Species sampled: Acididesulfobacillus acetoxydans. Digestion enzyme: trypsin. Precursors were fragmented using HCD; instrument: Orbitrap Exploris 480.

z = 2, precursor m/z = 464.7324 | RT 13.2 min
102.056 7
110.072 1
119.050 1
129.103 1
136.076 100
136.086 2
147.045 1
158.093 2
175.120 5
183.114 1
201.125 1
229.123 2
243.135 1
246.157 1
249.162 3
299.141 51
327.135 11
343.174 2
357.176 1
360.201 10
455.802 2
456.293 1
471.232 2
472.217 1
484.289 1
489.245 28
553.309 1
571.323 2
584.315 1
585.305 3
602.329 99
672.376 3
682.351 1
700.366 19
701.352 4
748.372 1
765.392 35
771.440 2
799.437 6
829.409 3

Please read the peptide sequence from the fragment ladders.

Taking the precursor at m/z 464.7324 with its charge of 2+, we get a neutral mass of 927.450 Da.

y series (read from the C-terminus; start 19.018, water plus a proton):
y1 175.120: +156.102 = R
y2 246.157: +71.037 = A
y3 360.201: +114.044 = N
y4 489.245: +129.044 = E
y5 602.329: +113.084 = L/I
y6 765.392: +163.063 = Y
From the final y ion to the full peptide (MH+): 163.07 = Y

The peptide YYLENAR is the match, with a theoretical mass of 927.445 Da. Caveat: nothing in these steps tells L from I.

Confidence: confident
Peak annotations: {"Imm-E": 102.056, "Imm-Y": 136.076, "y1-NH3": 158.093, "y1": 175.120, "LE internal": 243.135, "y2": 246.157, "a2": 299.141, "b2": 327.135, "y3-NH3": 343.174, "LEN internal": 357.176, "y3": 360.201, "y4-H2O": 471.232, "y4-NH3": 472.217, "y4": 489.245, "y5-H2O": 584.315, "y5-NH3": 585.305, "y5": 602.329, "y6-NH3": 748.372, "y6": 765.392}